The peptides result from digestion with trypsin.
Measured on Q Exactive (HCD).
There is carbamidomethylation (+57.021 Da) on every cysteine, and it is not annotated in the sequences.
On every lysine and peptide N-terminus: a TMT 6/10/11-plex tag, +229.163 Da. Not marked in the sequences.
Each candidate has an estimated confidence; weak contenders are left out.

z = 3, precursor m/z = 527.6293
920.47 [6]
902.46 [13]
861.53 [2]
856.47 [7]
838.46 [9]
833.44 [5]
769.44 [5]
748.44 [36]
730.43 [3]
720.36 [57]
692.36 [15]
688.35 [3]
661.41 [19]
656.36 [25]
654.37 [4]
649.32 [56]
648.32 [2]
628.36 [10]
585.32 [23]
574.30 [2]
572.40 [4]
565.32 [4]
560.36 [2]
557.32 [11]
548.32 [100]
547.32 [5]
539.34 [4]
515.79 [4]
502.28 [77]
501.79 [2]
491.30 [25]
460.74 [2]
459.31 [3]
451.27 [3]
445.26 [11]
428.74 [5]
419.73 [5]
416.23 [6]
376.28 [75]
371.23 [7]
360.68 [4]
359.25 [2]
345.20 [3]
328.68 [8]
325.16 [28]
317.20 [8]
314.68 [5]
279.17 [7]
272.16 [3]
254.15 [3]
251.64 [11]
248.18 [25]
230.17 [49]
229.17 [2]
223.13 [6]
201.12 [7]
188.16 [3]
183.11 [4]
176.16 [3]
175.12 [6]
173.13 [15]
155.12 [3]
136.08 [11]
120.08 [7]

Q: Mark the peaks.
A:
376.28 → y1 +K
491.30 → y2 +D
548.32 → y3 +G
661.41 → y4 +L
748.44 → y5 +S
861.53 → y6 +L
317.20 → b1 +S
445.26 → b2 +Q
502.28 → b3 +G
649.32 → b4 +M(+15.99)
720.36 → b5 +A
833.44 → b6 +L
920.47 → b7 +S
359.25 → y1-NH3
730.43 → y5-H2O
585.32 → b4-CH4SO
656.36 → b5-CH4SO
769.44 → b6-CH4SO
856.47 → b7-CH4SO
902.46 → b7-H2O
692.36 → a5
173.13 → int(LS-CO)
183.11 → int(LS-H2O)
201.12 → int(LS)
254.15 → int(ALS-H2O)
272.16 → int(ALS)
230.17 → intact tag

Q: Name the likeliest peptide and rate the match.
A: SQGM(+15.99)ALSLGDK
Match confidence: firm